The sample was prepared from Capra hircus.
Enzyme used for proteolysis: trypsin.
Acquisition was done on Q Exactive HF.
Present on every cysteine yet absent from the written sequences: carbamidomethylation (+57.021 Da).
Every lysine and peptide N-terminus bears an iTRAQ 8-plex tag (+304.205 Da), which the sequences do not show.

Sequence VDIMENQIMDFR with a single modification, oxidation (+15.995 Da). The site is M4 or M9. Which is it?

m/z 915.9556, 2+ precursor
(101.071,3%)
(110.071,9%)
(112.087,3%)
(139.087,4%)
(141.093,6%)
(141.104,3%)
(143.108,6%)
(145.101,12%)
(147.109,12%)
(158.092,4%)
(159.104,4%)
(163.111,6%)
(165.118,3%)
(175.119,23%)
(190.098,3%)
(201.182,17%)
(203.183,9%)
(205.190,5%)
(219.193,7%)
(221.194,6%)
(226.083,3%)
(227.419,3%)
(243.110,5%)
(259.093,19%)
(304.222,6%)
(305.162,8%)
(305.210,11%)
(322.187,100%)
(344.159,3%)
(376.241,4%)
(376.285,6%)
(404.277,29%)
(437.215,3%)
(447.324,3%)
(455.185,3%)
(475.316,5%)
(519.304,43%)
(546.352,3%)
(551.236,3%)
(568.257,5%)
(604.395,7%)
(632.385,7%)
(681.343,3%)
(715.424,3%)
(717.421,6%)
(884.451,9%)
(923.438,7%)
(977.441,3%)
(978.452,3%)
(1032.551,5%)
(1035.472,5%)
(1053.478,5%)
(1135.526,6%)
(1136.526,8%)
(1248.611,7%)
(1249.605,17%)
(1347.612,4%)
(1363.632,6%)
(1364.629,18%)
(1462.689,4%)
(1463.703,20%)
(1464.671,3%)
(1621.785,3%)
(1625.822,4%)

When tested against y4 at 568.257, y5 at 681.343 and y7 at 923.438, the placement at M4 holds and the placement at M9 does not. Answer: M4 (VDIM(+15.99)ENQIMDFR).

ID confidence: 0.99
What each peak is:
imm Q 101.071
imm R-NH3 112.087
y1-NH3 158.092
y1 175.119
internal NQ 243.110
y2-NH3 305.162
y2 322.187
a1 376.285
b1 404.277
y3 437.215
b2 519.304
y4-NH3 551.236
y4 568.257
a3 604.395
b3 632.385
y5 681.343
y7 923.438
y8-NH3 1035.472
y9-CH4SO 1135.526
y9-CH4SO M+1 1136.526
y10-CH4SO 1248.611
y11-CH4SO 1363.632